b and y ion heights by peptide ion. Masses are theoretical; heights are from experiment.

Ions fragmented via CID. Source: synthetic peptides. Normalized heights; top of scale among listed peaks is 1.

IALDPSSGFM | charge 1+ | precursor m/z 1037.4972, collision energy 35
413.239 = 0.02 <b4+>
441.180 = 0.02 <y4+>
510.292 = 0.02 <b5+>
597.324 = 0.03 <b6+>
625.265 = 0.86 <y6+>
684.356 = 0.11 <b7+>
740.292 = 0.24 <y7+>
741.378 = 0.19 <b8+>
853.376 = 0.13 <y8+>
888.446 = 1.00 <b9+>
924.413 = 0.02 <y9+>

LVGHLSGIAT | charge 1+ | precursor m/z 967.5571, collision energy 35
407.240 = 0.04 <b4+>
520.324 = 0.13 <b5+>
561.324 = 0.02 <y6+>
607.356 = 0.09 <b6+>
664.378 = 0.13 <b7+>
698.383 = 0.03 <y7+>
755.405 = 0.14 <y8+>
777.462 = 1.00 <b8+>
848.499 = 0.89 <b9+>

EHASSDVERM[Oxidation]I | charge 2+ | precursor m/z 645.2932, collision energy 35
267.109 = 0.10 <b2+>
279.137 = 0.02 <y2+>
338.146 = 0.06 <b3+>
425.178 = 0.03 <b4+>
433.208 = 0.02 <y7++>
435.238 = 0.10 <y3+>
512.210 = 0.03 <b5+>
564.281 = 0.18 <y4+>
579.746 = 0.22 <b10++>
580.772 = 0.18 <y10++>
627.237 = 1.00 <b6+>
663.349 = 0.13 <y5+>
726.305 = 0.02 <b7+>
778.376 = 0.10 <y6+>
855.348 = 0.04 <b8+>
865.408 = 0.08 <y7+>
952.440 = 0.27 <y8+>
1011.449 = 0.03 <b9+>
1023.478 = 0.36 <y9+>

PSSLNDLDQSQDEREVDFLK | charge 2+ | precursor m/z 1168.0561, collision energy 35
385.208 = 0.03 <b4+>
407.265 = 0.38 <y3+>
499.251 = 0.12 <b5+>
522.292 = 0.17 <y4+>
614.278 = 0.40 <b6+>
621.361 = 0.08 <y5+>
639.820 = 0.01 <y10++>
683.336 = 0.01 <y11++>
727.362 = 0.12 <b7+>
747.365 = 0.04 <y12++>
750.403 = 0.06 <y6+>
793.358 = 0.03 <b14++>
804.879 = 0.03 <y13++>
842.389 = 0.82 <b8+>
857.879 = 0.09 <b15++>
861.421 = 0.20 <y14++>
906.504 = 0.30 <y7+>
907.414 = 0.34 <b16++>
918.934 = 0.08 <y15++>
964.927 = 0.46 <b17++>
970.448 = 0.07 <b9+>
975.956 = 0.14 <y16++>
1032.498 = 0.11 <y17++>
1035.547 = 1.00 <y8+>
1038.461 = 0.24 <b18++>
1057.480 = 0.03 <b10+>
1076.014 = 0.17 <y18++>
1095.003 = 0.32 <b19++>
1119.530 = 0.12 <y19++>
1150.574 = 0.56 <y9+>
1185.538 = 0.05 <b11+>
1278.632 = 0.06 <y10+>
1300.565 = 0.61 <b12+>
1365.664 = 0.29 <y11+>
1429.608 = 0.10 <b13+>
1493.723 = 0.75 <y12+>
1585.709 = 0.08 <b14+>
1608.750 = 0.24 <y13+>
1714.751 = 0.10 <b15+>
1721.834 = 0.46 <y14+>
1813.820 = 0.16 <b16+>
1836.861 = 0.05 <y15+>
1928.847 = 0.59 <b17+>
1950.904 = 0.02 <y16+>